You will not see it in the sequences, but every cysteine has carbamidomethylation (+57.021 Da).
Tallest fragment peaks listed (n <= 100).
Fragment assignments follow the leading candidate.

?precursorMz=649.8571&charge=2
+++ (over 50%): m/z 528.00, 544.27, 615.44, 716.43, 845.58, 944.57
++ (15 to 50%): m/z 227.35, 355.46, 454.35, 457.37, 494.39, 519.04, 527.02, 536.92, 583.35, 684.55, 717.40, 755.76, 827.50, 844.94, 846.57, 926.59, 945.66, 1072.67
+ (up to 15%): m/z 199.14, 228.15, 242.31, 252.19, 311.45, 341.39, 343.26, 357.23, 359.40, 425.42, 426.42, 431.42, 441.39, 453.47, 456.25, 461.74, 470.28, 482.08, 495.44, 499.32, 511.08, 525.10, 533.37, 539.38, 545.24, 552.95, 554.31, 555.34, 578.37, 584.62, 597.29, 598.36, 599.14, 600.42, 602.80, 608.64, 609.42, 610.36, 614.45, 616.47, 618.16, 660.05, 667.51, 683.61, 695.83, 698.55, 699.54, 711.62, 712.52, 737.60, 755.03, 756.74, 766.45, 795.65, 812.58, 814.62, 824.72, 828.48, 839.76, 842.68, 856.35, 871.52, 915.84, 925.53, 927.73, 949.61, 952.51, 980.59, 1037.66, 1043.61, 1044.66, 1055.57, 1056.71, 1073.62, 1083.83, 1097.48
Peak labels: y_3 (343.26), y_4 (457.37), y_5 (544.27), y_6 (615.44), y_7 (716.43), y_8 (845.58), y_9 (944.57), y_10 (1072.67), y_10++ (536.92), b_2 (227.35), b_3 (355.46), b_4 (454.35), b_5 (583.35), b_6 (684.55), b_8 (842.68), b_10 (1043.61), y_6-NH3 (598.36), y_8-H2O (827.50), y_9-H2O (926.59), y_10-NH3 (1055.57), b_6-NH3 (667.51), b_7-H2O (737.60), b_8-H2O (824.72), a_4 (426.42), a_5 (555.34), y_5 isotope (545.24), y_6 isotope (616.47), y_7 isotope (717.40), y_8-H2O isotope (828.48), y_8 isotope (846.57), y_9-H2O isotope (927.73), y_9 isotope (945.66), y_10 isotope (1073.62)
Candidate: LLQVETASNSAR[Label:13C(6)15N(4)] (prob. 99%)
Elemental formula: C47[13C]6H93N13[15N]4O20; Calculated monoisotopic mass: 1297.6865 Da; Precursor mass error: +10.1 ppm; Explained intensity: 56%; Backbone bonds with an ion: 9 of 11; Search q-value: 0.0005; Source protein: Nuclear mitotic apparatus protein 1 (Numa1, E9Q7G0); Position in protein: 1267-1278; Organism: Mus musculus

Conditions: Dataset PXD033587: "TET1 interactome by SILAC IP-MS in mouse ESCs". The analysed material came from Mus musculus. Conditions of this sample: material: embryonic stem cells; silac mix: empty vector IP (light) vs Tet1 FLAG IP (heavy). Proteolytic enzyme: trypsin. Mass spectrometer LTQ Orbitrap Velos, fragmentation CID. Fragment tolerance: 0.5 m/z.